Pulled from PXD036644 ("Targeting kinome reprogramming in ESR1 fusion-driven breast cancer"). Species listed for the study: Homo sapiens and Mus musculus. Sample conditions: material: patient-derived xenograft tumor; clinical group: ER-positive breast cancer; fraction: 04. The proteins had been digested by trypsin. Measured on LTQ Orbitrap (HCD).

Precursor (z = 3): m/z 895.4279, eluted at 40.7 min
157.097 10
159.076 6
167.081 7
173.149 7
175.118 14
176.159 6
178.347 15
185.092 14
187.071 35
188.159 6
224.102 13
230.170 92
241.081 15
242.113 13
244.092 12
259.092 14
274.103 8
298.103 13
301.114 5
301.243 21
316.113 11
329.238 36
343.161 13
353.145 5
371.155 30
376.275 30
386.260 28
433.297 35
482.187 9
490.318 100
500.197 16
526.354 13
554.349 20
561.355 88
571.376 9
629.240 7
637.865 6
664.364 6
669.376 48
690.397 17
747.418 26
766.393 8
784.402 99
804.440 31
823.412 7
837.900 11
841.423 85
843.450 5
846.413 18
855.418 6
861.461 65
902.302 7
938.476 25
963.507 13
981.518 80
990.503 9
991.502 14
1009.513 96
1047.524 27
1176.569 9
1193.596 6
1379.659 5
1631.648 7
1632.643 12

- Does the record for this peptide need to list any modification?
  Yes. To report: a TMT 6/10/11-plex tag on the N-terminus and a TMT 6/10/11-plex tag on K25.

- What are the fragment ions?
  376.275 = y1 +K(+229.16); 433.297 = y2 +G; 490.318 = y3 +G; 561.355 = y4 +A; 690.397 = y5 +E; 747.418 = y6 +G; 804.440 = y7 +G; 861.461 = y8 +G; 990.503 = y9 +E; 1047.524 = y10 +G; 1176.569 = y11 +E; 329.238 = b1 +(+229.16)-V; 386.260 = b2 +G; 554.349 = b4 +PA; 669.376 = b5 +D; 784.402 = b6 +D; 841.423 = b7 +G; 938.476 = b8 +P; 1009.513 = b9 +A; 1193.596 = b11 +PS; 1379.659 = b13 +GE; 843.450 = y8-H2O; 766.393 = b6-H2O; 823.412 = b7-H2O; 991.502 = b9-H2O; 301.243 = a1; 526.354 = a4; 981.518 = a9; 157.097 = internal PS-CO; 159.076 = internal AD-CO; 167.081 = internal PS-H2O; 185.092 = internal PS; 187.071 = internal AD; 224.102 = internal PSG-H2O; 241.081 = internal EE-H2O; 242.113 = internal PSG; 244.092 = internal GEG; 259.092 = internal EE; 274.103 = internal SGE; 298.103 = internal GEE-H2O; 301.114 = internal GEGG; 316.113 = internal GEE; 371.155 = internal PSGE; 500.197 = internal PSGEE; 629.240 = internal PSGEEE; 230.170 = whole tag

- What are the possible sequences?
    (+229.16)-VGPADDGPAPSGEEEGEGGGEAGGK(+229.16) [0.99]

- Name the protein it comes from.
  General transcription factor 3C polypeptide 4 (GTF3C4, Q9UKN8, Homo sapiens), residues 9 to 33.